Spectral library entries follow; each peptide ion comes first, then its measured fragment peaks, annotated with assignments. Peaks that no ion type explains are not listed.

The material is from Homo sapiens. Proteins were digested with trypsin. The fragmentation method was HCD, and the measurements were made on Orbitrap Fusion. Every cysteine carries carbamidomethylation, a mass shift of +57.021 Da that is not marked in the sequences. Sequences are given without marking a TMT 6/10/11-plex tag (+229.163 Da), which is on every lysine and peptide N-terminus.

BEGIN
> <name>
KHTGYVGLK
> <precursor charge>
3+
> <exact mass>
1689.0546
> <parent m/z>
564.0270
m/z Abund assignment
110.07 23 Imm-H
230.17 67 intact tag
294.22 10 b1++
362.75 32 b2++
376.28 41 y1
413.27 24 b3++
441.78 43 b4++
489.36 13 y2
523.31 62 b5++
546.38 100 y3
558.02 55 parent-H2O+++
572.85 44 b6++
587.43 19 b1
601.36 16 b7++
645.45 35 y4
657.90 17 b8++
808.51 18 y5
865.53 45 y6
966.59 28 y7
1045.61 9 b5
END
Assignment confidence: 99%

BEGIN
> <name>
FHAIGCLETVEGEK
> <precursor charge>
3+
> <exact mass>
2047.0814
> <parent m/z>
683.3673
m/z Abund assignment
110.07 9 Imm-H
120.08 5 Imm-F
133.04 5 Imm-C(cam)
173.13 6 TV-CO internal
201.12 7 TV internal
218.06 5 GC internal
230.17 29 intact tag
257.65 8 b2++
293.17 16 b3++
326.17 3 LET-H2O internal
331.14 5 IGC internal
344.18 4 LET internal
349.71 10 b4++
376.28 33 y1
377.24 6 b1
378.22 17 b5++
458.24 40 b6++
460.19 3 GCLE internal
487.31 4 y2-H2O
505.32 18 y2
514.30 22 b2
514.78 16 b7++
562.34 81 y3
579.30 30 b8++
585.34 31 b3
620.82 54 b9-H2O++
629.83 13 b9++
673.37 12 y4-H2O
691.38 100 y4
698.42 27 b4
755.44 20 b5
790.45 33 y5
873.48 4 y6-H2O
887.48 6 a6
891.50 33 y6
915.47 17 b6
1002.53 6 y7-H2O
1020.54 17 y7
1028.55 7 b7
1133.62 4 y8
1157.60 9 b8
1240.63 5 b9-H2O
END
Assignment confidence: 99%

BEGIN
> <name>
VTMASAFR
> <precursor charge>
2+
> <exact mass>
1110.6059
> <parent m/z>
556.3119
m/z Abund assignment
112.09 8 Imm-R-NH3
120.08 48 Imm-F
157.11 3 y1-H2O
158.09 21 y1-NH3
175.12 88 y1
191.12 3 AF-CO internal
219.11 5 AF internal
230.17 78 intact tag
301.24 37 a1
305.16 40 y2-NH3
322.19 6 y2
329.24 44 b1
376.20 9 y3-NH3
393.22 4 y3
430.29 20 b2
463.23 3 y4-NH3
480.26 6 y4
543.32 3 b3-H2O
547.31 30 parent-H2O++
551.29 14 y5
561.33 27 b3
604.37 3 a4
632.36 39 b4
682.33 18 y6
691.40 6 a5
701.38 25 b5-H2O
719.40 68 b5
762.44 12 a6
765.37 3 y7-H2O
766.36 4 y7-NH3
772.42 28 b6-H2O
783.38 100 y7
790.43 88 b6
909.51 12 a7
937.50 27 b7
END
Assignment confidence: 99%

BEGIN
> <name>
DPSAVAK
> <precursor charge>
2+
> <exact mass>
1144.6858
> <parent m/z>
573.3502
m/z Abund assignment
230.17 38 intact tag
256.13 2 PSA internal
345.20 80 b1
376.28 18 y1
401.26 3 y6++
430.29 2 y2-NH3
442.25 2 b2
447.31 22 y2
529.28 5 b3
546.38 11 y3
564.35 4 parent-H2O++
564.84 5 parent-H2O++ M+1
600.32 9 b4
617.42 8 y4
671.40 3 a5
699.39 14 b5
704.45 8 y5
770.43 9 b6
783.50 3 y6-H2O
801.50 100 y6
END
Assignment confidence: 99%

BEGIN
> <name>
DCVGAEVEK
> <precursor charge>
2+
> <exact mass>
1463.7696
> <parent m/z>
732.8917
m/z Abund assignment
230.17 100 intact tag
317.20 6 a1
345.20 40 b1
376.28 51 y1
477.23 19 a2
505.23 41 b2
505.32 30 y2
576.30 29 a3
604.30 37 b3
604.39 32 y3
661.32 18 b4
715.42 10 y4-H2O
723.88 36 parent-H2O++
804.47 17 y5
833.40 9 a6
843.48 4 y6-H2O
861.40 50 b6
861.49 76 y6
932.47 5 a7
960.46 24 b7
960.56 22 y7
1089.51 37 b8
1120.59 34 y8
END
Assignment confidence: 99%